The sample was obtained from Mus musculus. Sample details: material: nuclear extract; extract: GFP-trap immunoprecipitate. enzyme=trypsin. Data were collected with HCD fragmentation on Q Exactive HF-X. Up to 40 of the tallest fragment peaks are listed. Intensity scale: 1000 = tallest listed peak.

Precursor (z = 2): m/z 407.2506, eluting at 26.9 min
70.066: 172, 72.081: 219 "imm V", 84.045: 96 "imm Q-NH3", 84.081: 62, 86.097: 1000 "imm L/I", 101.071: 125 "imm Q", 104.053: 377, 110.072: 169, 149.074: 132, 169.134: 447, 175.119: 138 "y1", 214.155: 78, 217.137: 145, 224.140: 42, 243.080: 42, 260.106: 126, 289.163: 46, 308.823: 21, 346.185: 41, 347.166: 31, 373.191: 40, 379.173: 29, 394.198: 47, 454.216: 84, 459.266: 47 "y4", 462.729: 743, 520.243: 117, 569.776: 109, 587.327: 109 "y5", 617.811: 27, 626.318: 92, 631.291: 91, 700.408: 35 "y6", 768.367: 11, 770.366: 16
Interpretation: ILQNAVR
Match probability: 0.40
Next best: LLQNVAR (0.35); another sequence or form (0.25)
Different peptides fit this precursor.
Precursor neutral mass: 812.487 Da